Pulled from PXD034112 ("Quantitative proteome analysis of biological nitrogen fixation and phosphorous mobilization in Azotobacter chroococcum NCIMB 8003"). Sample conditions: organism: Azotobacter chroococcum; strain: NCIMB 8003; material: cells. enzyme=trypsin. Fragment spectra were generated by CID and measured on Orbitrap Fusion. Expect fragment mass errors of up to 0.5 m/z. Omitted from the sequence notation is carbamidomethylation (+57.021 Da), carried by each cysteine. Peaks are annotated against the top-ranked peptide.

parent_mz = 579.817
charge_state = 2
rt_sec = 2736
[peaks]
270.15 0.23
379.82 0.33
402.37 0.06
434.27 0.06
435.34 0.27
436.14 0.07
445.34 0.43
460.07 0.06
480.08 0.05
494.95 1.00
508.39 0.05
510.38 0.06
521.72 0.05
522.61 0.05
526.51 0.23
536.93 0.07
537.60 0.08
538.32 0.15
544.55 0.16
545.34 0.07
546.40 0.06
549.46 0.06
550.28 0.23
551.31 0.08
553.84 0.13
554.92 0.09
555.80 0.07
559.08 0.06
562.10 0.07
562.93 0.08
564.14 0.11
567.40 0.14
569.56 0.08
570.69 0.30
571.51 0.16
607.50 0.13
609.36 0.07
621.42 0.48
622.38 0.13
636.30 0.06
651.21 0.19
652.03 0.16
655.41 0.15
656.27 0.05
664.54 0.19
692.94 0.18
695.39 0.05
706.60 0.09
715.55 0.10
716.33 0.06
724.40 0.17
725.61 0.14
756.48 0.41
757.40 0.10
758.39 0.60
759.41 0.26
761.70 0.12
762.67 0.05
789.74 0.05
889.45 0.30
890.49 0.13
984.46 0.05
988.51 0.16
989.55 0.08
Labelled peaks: 435.34: y3, 550.28: y4, 621.42: y5, 758.39: y6, 379.82: y6^2+, 889.45: y7, 445.34: y7^2+, 988.51: y8, 494.95: y8^2+, 544.55: y9^2+, 270.15: b3, 538.32: b5, 609.36: b6, 724.40: b7, 984.46: b9, 510.38: a5, 570.69: precursor-18^2+, 436.14: y3 iso1, 551.31: y4 iso1, 622.38: y5 iso1, 759.41: y6 iso1, 890.49: y7 iso1, 989.55: y8 iso1
Suggested sequence: AVVMHADFLR, 0.99
Mods: none | Formula: C52H83N15O13S | Calculated monoisotopic mass: 1157.6015 Da | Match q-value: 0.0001 | Order not shown by the fragments: F8-L9